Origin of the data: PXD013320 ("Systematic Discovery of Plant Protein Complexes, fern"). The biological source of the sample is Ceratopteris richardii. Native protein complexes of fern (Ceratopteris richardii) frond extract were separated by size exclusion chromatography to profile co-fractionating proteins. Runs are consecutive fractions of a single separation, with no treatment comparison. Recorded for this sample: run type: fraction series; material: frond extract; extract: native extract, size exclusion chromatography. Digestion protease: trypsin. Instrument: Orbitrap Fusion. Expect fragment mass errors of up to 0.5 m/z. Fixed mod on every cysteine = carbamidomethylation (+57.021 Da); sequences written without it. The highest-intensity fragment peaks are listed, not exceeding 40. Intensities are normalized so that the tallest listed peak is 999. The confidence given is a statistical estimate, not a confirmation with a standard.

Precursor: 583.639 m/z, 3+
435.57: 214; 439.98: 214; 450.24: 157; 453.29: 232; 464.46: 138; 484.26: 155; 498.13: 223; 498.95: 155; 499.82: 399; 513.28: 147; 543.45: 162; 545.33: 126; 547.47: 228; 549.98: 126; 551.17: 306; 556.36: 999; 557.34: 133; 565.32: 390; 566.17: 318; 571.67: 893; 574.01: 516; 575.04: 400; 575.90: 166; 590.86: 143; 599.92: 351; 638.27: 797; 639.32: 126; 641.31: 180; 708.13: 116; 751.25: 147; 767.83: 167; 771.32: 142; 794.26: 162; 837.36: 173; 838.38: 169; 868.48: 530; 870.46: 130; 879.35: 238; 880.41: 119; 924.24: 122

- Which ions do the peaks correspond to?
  {"y4": 450.24, "y5 +T": 551.17, "y6 +S": 638.27, "y7 +L": 751.25, "y9 +GA": 879.35, "b7": 771.32, "b8 +V": 870.46, "b8²⁺": 435.57, "b9²⁺ +G": 464.46, "b10²⁺ +A": 499.82, "b11²⁺ +L": 556.36, "b12²⁺ +S": 599.92, "b14²⁺ +TD": 708.13, "b11-H2O²⁺": 547.47, "b6-NH3 or b13-H2O²⁺": 641.31, "y6+i": 639.32, "y9+i": 880.41}

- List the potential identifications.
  {"LREDGSLVGALSTDTSK": "99%"}

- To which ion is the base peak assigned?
  It is b11²⁺ at m/z 556.36: the first 11 residues (LREDGSLVGAL), charge 2+.